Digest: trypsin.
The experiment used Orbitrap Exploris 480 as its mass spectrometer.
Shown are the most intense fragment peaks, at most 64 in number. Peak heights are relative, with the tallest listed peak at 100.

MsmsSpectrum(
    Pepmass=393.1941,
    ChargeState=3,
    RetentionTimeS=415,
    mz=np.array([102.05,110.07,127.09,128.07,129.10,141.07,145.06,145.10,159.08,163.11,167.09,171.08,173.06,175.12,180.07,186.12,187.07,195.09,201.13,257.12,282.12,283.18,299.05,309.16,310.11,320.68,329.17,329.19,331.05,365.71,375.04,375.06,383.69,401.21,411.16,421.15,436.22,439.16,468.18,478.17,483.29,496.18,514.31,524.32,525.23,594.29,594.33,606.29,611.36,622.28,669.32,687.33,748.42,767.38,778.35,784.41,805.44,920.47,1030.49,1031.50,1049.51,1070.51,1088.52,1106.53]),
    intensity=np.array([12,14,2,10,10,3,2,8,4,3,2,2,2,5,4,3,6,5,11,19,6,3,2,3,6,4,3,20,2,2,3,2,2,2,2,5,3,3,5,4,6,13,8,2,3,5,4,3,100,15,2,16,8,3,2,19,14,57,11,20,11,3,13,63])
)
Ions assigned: 175.12 [y(1)], 329.19 [y(3)], 514.31 [y(5)], 611.36 [y(6)], 748.42 [y(7)], 805.44 [y(8)], 920.47 [y(9)], 1049.51 [y(10)], 1106.53 [y(11)], 594.33 [y(6)-NH3], 1031.50 [y(10)-H2O], 1088.52 [y(11)-H2O], 145.06 [int. DG-CO], 159.08 [int. GE-CO], 167.09 [int. GH-CO], 173.06 [int. DG], 186.12 [int. GK], 187.07 [int. GE], 195.09 [int. GH], 283.18 [int. PGK], 310.11 [int. DGH], 439.16 [int. EDGH], 102.05 [Imm-E], 110.07 [Imm-H]
Possible identities: {"AGEDGHPGKPGR": "99%"}
Chemical formula: C48H76N18O17; Matched intensity: 64%; Cleavages seen: 9 of 11; Observed mass: 1176.560 Da